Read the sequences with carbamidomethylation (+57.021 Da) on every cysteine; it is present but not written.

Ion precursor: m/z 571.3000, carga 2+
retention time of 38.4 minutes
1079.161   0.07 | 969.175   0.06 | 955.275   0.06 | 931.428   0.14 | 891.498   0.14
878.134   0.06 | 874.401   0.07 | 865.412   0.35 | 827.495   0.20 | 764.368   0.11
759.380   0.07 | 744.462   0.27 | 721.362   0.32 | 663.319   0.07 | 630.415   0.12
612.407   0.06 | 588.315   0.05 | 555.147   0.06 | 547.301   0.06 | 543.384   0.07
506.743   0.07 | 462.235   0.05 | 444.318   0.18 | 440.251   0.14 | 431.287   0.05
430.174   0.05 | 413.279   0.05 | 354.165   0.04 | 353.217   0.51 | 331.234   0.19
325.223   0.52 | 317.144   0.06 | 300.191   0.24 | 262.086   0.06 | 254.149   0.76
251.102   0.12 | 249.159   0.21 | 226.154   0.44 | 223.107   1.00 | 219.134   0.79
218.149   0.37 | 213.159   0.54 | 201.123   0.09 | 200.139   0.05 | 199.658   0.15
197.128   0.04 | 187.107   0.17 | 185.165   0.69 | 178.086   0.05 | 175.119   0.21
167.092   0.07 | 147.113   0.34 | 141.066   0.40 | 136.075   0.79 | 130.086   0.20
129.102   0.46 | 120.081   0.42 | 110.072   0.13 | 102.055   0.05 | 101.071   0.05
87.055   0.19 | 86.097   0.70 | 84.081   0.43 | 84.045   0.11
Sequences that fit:
1) SYM(ox)NSVLLAK (confidence 99%)
Elemental formula: C50H84N12O16S; Theoretical neutral mass: 1140.5849 Da; Precursor error: +0.5 ppm; Explained intensity: 43%; Bond coverage: 8 of 9; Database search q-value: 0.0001
Explained peaks: 84.081 -> imm. K-NH3, 86.097 -> imm. L/I, 87.055 -> imm. N, 129.102 -> y(1)-H2O, 130.086 -> y(1)-NH3, 136.075 -> imm. Y, 147.113 -> y(1), 200.139 -> y(2)-H2O, 201.123 -> y(2)-NH3, 218.149 -> y(2), 223.107 -> a(2), 251.102 -> b(2), 300.191 -> internal-SVL, 331.234 -> y(3), 413.279 -> internal-SVLL, 444.318 -> y(4), 543.384 -> y(5), 612.407 -> y(6)-H2O, 630.415 -> y(6), 744.462 -> y(7), 827.495 -> y(8)-CH4SO, 891.498 -> y(8)

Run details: In terms of species, the sample is from Schistosoma mansoni. Experimental condition: material: esophageal fragment of adult worm; time: adult, 45 days after mouse infection. enzyme=trypsin. The instrument used was Q Exactive HF.